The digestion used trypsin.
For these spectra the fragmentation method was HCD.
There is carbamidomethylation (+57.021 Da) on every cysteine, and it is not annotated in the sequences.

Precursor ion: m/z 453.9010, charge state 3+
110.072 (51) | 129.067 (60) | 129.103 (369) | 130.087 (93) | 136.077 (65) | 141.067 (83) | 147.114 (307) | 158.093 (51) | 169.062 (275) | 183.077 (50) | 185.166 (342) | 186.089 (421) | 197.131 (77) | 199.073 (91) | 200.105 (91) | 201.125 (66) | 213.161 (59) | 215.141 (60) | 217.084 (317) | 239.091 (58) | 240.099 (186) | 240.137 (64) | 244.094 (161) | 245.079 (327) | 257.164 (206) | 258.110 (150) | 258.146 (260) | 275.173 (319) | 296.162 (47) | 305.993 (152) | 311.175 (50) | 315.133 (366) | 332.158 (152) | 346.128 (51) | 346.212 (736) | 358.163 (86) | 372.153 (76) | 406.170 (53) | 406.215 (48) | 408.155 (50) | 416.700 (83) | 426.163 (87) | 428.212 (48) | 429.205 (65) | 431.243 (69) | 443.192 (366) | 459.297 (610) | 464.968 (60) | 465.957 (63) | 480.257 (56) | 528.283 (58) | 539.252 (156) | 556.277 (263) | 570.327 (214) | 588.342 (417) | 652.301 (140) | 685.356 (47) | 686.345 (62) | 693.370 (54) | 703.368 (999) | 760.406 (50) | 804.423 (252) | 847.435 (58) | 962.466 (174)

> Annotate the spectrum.
129.103 [y1-H2O]; 130.087 [y1-NH3]; 147.114 [y1]; 158.093 [a2]; 169.062 [b2-NH3]; 186.089 [b2]; 197.131 [LT-H2O internal]; 199.073 [TD-H2O internal]; 200.105 [AQ internal]; 215.141 [LT internal]; 217.084 [TD internal]; 240.099 [EQ-H2O internal]; 244.094 [NE internal]; 245.079 [DE internal]; 257.164 [y2-H2O]; 258.110 [EQ internal]; 258.146 [y2-NH3]; 275.173 [y2]; 315.133 [b3]; 346.128 [TDE internal]; 346.212 [y3]; 358.163 [DEL internal]; 372.153 [NEQ internal]; 426.163 [b4-NH3]; 429.205 [DELA internal]; 443.192 [b4]; 459.297 [y4]; 528.283 [a5]; 539.252 [b5-NH3]; 556.277 [b5]; 570.327 [y5-H2O]; 588.342 [y5]; 685.356 [y6-H2O]; 686.345 [y6-NH3]; 703.368 [y6]; 804.423 [y7]

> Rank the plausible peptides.
ANEQLTDELAQK
Estimated confidence: 0.99
Alternative assignments: none close

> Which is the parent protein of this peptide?
Kinesin heavy chain isoform 5C (KIF5C, O60282), residues 511 to 522.

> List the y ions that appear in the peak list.
y1, y2, y3, y4, y5, y6 and y7.

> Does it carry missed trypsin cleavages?
No site was missed.

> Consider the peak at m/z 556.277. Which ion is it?
The peak at m/z 556.277 is the ion b5, which here means the first 5 residues (ANEQL), charge 1+.